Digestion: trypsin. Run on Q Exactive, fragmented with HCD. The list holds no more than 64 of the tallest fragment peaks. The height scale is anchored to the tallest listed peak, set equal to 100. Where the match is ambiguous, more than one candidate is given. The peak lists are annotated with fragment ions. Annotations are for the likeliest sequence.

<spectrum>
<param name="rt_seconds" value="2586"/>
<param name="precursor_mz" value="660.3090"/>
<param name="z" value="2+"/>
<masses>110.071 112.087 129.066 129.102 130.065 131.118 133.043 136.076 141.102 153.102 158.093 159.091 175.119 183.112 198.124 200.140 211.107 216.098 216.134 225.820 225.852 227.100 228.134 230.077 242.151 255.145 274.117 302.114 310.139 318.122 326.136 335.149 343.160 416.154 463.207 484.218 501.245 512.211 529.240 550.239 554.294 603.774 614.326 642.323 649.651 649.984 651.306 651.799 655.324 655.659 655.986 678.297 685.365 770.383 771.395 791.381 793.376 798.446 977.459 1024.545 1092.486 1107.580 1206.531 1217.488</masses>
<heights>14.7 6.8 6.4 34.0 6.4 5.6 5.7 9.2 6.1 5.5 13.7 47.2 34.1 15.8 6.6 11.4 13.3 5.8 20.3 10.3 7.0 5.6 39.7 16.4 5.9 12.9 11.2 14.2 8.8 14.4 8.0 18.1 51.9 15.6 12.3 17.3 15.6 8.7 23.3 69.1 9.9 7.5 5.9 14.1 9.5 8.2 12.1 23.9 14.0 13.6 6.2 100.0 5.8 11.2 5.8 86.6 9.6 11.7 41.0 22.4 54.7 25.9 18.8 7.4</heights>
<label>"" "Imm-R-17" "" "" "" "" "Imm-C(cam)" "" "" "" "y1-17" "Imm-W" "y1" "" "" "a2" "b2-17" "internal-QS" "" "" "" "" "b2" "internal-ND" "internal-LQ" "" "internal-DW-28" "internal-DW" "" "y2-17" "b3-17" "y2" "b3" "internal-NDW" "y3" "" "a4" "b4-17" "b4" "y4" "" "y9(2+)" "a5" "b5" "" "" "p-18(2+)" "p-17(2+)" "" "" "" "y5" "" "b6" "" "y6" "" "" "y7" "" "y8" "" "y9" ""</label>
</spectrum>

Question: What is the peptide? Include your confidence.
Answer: INDWLQSQC(cam)R
Confidence: 99%

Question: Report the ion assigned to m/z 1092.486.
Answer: For m/z 1092.486, the assignment is y8: the last 8 residues (DWLQSQCR), charge 1+.

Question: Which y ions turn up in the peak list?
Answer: y1, y2, y3, y4, y5, y6, y7, y8 and y9.